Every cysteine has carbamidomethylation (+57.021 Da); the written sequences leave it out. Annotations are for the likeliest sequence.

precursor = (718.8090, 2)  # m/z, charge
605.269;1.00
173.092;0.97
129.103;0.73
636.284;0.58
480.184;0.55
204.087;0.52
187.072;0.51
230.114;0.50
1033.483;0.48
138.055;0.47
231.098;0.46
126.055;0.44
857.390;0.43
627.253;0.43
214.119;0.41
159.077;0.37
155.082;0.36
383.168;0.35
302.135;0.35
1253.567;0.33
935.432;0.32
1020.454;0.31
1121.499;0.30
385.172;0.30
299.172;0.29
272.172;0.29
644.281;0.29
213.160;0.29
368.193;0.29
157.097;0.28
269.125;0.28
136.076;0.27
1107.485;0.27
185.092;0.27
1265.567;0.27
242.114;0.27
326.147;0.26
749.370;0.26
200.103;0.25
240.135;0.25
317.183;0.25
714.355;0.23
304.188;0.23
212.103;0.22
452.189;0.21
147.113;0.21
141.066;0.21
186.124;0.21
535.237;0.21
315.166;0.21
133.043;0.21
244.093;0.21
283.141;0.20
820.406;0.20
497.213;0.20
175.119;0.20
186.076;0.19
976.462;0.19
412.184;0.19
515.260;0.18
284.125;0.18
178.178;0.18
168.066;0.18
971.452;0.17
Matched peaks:
  147.11 y1 +K
  535.24 y5
  636.28 y6 +T
  749.37 y7 +I
  820.41 y8 +A
  935.43 y9 +D
  1121.50 y11 +GE
  187.07 b2 +GE
  129.10 y1-H2O
  159.08 a2
Candidates:
#1 GEEGEDAITGDTDK - 90%
Chemical formula: C56H89N15O29
Error: +5.8 ppm
Bonds covered: 8 of 13
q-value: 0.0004
Protein's organism: Mus musculus
Measured neutral mass: 1435.603 Da
Specificity: one end was not made by the enzyme
Residues the ladder does not order: G1-E2, G4-E5, G10-D13

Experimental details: Sample conditions: organism: Mus musculus; material: brain; treatment: sialidase. Protein cleavage by trypsin. The instrument was Orbitrap Fusion Lumos, and the fragmentation method was HCD.